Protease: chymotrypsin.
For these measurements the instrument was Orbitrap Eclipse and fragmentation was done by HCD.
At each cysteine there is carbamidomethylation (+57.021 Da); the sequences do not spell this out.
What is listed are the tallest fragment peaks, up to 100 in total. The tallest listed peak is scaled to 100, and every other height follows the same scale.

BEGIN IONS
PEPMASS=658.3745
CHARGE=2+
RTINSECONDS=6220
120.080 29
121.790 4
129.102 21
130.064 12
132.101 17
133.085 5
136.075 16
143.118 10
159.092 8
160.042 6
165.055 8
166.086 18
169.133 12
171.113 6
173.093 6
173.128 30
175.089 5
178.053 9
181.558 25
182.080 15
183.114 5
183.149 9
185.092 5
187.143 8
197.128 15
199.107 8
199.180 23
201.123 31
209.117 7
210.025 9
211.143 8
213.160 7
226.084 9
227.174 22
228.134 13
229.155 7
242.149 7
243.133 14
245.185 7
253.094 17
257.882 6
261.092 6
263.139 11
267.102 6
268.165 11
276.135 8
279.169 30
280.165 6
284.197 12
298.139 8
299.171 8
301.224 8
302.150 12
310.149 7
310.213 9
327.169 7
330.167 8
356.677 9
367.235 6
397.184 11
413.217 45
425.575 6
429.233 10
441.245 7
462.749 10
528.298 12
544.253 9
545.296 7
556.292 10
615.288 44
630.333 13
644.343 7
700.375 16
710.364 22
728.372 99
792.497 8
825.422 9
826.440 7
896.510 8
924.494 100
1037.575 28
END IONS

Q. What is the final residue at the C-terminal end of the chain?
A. F, that is, phenylalanine.

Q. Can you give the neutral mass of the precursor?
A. It is 1314.734 Da, since (m/z − 1.00728) × 2 gives that value.

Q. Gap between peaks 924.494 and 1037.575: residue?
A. The two peaks differ by 113.081; this matches leucine or isoleucine (L/I), residue mass 113.084.

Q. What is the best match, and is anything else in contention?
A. TAHSFALPVIIF
Confidence: almost certain, 99%

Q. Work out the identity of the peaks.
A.
120.08 Imm-F
166.09 y1
169.13 int(PV-CO)
173.09 b2
183.15 int(LP-CO)
197.13 int(PV)
199.18 int(II-CO)
211.14 int(LP)
213.16 int(VI)
227.17 int(II)
279.17 y2
310.15 b3
310.21 int(LPV)
397.18 b4
413.22 b8 2+
462.75 b9 2+
544.25 b5
615.29 b6
700.38 a7
710.36 b7-H2O
728.37 b7
825.42 b8
924.49 b9
1037.58 b10